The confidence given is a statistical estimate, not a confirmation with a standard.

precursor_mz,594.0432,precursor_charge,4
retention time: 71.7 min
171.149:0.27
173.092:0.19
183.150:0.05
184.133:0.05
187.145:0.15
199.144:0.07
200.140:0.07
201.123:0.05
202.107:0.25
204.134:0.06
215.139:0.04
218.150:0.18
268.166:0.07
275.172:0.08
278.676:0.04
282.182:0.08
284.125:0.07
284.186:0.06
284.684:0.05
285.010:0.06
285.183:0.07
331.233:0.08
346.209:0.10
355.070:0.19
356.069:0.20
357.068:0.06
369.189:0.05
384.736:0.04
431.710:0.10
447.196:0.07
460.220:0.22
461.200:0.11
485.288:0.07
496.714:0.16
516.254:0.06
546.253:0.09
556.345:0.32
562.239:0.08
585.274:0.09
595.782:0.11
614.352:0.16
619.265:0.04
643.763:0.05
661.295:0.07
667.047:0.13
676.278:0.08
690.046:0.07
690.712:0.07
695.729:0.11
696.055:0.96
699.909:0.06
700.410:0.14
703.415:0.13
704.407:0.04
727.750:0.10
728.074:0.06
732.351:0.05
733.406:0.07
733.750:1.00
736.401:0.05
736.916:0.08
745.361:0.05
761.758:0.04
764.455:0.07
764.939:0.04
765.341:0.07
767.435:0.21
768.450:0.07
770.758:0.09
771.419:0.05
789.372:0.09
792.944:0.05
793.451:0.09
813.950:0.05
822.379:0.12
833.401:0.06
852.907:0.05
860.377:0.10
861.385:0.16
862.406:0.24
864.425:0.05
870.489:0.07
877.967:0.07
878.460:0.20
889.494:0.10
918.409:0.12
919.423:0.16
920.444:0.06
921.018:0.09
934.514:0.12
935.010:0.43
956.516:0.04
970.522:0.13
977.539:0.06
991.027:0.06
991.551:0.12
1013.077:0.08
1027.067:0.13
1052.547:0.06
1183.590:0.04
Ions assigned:
mz,ion
171.149,a2
199.144,b2
204.134,y2
275.172,y3
278.676,y6^2
346.209,y4
556.345,y6
595.782,b11^2
661.295,b12^2
703.415,y7
852.907,y15^2
889.494,y8
1052.547,y9
1183.590,y10
Peptide call: VVGFEHPESHAMYWFPLAAGK - very likely, 90%
Chemical formula: C113H157N27O28S
Mass error: +1.0 ppm
Backbone bonds with an ion: 10 of 20
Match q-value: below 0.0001
From protein: Cytochrome c oxidase subunit Vb (COX5b, D8LFS3)
Protein's organism: Ectocarpus siliculosus
Measured neutral mass: 2372.144 Da
Residues the ladder does not order: G3-H6, P7-A11, P16-L17, G20-K21

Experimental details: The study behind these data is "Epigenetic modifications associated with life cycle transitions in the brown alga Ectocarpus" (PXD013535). Organism(s): Ectocarpus siliculosus. Recorded for this sample: strain: Ec32; material: histones from isolated nuclei; extract: acid-extracted histones, SDS-PAGE gel band, protease digest. Cleaved with trypsin. The fragmentation method was HCD, and the measurements were made on Q Exactive HF-X.